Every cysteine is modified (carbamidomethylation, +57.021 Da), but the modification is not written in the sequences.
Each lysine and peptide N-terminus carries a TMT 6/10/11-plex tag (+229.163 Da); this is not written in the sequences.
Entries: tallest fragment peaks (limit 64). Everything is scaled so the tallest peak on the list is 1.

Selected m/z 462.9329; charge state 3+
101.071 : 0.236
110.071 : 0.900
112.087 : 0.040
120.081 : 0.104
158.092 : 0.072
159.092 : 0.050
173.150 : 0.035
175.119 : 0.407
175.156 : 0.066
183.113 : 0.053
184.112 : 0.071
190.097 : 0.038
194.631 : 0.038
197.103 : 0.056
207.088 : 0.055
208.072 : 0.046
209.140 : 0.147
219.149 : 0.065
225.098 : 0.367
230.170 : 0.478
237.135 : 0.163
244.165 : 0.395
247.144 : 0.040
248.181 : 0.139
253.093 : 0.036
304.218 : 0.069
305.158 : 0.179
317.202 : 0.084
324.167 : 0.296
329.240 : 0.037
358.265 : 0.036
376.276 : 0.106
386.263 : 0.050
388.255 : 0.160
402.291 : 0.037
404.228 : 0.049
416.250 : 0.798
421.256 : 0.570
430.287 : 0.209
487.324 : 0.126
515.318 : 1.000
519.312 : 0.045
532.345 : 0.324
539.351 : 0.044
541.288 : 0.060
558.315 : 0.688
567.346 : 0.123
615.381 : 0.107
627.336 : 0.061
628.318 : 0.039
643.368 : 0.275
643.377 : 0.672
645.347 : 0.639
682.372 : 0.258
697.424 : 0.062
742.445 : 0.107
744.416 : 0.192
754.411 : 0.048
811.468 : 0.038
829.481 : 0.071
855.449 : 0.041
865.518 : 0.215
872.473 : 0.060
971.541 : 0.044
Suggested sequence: WVQVSHVFR
Probability: 99%
Mods: only the fixed ones
Formula: C63[13C]4H100N17[15N]O14
Calculated monoisotopic mass: 1385.7771 Da
Share of listed intensity explained: 76%
Backbone bonds with an ion: 7 of 8
Protein: F-box only protein 50 (NCCRP1, Q6ZVX7)
Protein's organism: Homo sapiens
Order not fixed by the main ion series: V7-F8
Assigned peaks: y1 175.119, y3 421.256, y4 558.315, y5 645.347, y6 744.416, y7 872.473, y8 971.541, b1 416.250, b2 515.318, b3 643.377, b4 742.445, b5 829.481, y1-NH3 158.092, y2-NH3 305.158, y3-NH3 404.228, y4-NH3 541.288, y5-H2O 627.336, y5-NH3 628.318, y7-NH3 855.449, b5-H2O 811.468, a1 388.255, a2 487.324, a3 615.381, internal SH-CO 197.103, internal SH-H2O 207.088, internal HV-CO 209.140, internal VF-CO 219.149, internal SH 225.098, internal HV 237.135, internal VF 247.144, internal VSH 324.167, Q immonium 101.071, H immonium 110.071, R-NH3 immonium 112.087, F immonium 120.081, W immonium 159.092, tag ion 230.170

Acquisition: The sample comes from Homo sapiens. Sample details: material: esophageal biopsy; multiplexed: Barrett's esophagus, paired adjacent normal and non-Barrett's control biopsies. The protein sample was treated with trypsin for digestion. Source instrument: Q Exactive HF-X. Where isotope peaks gave a fragment's charge, it was converted to its singly charged m/z.